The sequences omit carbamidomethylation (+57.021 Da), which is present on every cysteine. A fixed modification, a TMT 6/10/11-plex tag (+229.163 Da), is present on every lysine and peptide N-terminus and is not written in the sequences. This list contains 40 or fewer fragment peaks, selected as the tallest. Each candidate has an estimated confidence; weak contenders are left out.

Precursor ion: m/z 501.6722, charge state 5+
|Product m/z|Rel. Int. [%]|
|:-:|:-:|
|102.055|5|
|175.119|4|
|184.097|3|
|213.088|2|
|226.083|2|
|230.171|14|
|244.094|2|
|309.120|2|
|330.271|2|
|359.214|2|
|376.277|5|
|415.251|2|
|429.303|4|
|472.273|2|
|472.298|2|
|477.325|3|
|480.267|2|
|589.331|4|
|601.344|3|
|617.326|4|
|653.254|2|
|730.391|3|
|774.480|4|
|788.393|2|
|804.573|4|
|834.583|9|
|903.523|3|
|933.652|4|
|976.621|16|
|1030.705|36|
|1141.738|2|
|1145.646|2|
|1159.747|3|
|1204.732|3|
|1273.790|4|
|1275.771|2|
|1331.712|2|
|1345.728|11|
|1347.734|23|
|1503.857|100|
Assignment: GAGGEENKENERPSAGSK (0.60); else something else (0.40)
Measured neutral mass: 2503.325 Da
Peak annotations:
immonium E: 102.06
tag ion: 230.17
y1: 376.28
b3: 415.25
b4: 472.27
b8(2+): 601.34

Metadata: Sample organism: Homo sapiens. Tryptic digestion, TMT 10-plex labelling of eight samples, pooling, basic reversed-phase HPLC into 12 fractions; each fraction analysed directly for proteome and after phosphopeptide enrichment; HCD on Q Exactive HF-X; MaxQuant/Andromeda peak lists. The sample: strain: iPSC line with NKX2-1 GFP and SFTPC tdTomato reporters; material: iPSC-derived alveolar epithelial type 2 cells; genotype: doxycycline-inducible KRAS G12D in AAVS1; extract: whole proteome; tmt mix: doxycycline vs vehicle. The sample was digested using trypsin. Which instrument? Q Exactive HF-X. These are deconvoluted peaks, so an ion of higher charge, the precursor included, can appear at its 1+ m/z.